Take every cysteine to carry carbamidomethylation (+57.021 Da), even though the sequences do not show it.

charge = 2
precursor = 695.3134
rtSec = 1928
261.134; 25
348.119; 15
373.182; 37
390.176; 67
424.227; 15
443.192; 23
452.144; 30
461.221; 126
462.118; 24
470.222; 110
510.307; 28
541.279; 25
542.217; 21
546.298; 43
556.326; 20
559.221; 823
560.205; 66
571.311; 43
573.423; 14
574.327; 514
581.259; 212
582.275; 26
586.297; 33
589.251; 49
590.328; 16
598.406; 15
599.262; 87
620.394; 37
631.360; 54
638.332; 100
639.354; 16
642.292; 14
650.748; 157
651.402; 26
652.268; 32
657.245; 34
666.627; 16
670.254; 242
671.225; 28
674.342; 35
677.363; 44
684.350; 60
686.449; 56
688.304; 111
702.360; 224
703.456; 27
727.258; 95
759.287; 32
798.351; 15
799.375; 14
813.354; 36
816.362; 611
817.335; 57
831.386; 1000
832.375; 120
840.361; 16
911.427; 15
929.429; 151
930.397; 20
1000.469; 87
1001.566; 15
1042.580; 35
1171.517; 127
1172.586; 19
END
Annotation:
ion	m/z
b2	261.134
b3	390.176
b4-H2O	443.192
y5-NH3	542.217
y6-H2O	670.254
b7-H2O	684.350
b7	702.360
b8	831.386
y9-H2O	911.427
y9	929.429
y10	1000.469
b11	1171.517
Plausible peptides: {"M(+15.99)LEALGAEPNEEA": "medium"}

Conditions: The instrument was Orbitrap Fusion ETD, and the fragmentation method was CID. Origin: chemical peptide synthesis.